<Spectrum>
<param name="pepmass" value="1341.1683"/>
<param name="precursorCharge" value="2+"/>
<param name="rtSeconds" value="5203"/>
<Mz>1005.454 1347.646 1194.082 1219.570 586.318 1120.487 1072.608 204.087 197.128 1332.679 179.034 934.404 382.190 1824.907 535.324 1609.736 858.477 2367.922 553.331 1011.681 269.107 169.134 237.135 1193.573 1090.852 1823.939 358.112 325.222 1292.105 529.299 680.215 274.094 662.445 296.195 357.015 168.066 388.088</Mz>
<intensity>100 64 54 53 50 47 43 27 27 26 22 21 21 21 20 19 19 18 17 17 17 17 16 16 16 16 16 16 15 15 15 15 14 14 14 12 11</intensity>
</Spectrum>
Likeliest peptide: VPVKEGTFTLFDKVDAGMC(+57.02)GPEGVK
How sure: 90%
PTMs: carbamidomethylation on C19 | Elemental formula: C119H189N29O37S2 | Monoisotopic mass: 2680.3241 Da | Backbone bonds with an ion: 11 of 24 | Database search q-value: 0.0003 | Organism: Salmo salar | Order taken from the database: V1-P2, K4-E5, G6-F8, T9-L10, F11-D12, K13-V14, G17-C19, P21-K25
Fragment assignments: 529.299 (y5) | 586.318 (y6) | 934.404 (y9) | 1005.454 (y10) | 1120.487 (y11) | 1347.646 (y13) | 1609.736 (y15) | 1193.573 (y22²⁺) | 197.128 (b2) | 296.195 (b3) | 553.331 (b5) | 858.477 (b8) | 1072.608 (b10) | 535.324 (b5-H2O) | 169.134 (a2) | 1332.679 (precursor-NH3²⁺) | 325.222 (internal PVK)

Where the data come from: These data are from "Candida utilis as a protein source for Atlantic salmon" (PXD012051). The specimen is from Salmo salar. Sample details: material: blood plasma. Digestion: trypsin. Mass spectrometer: Q Exactive.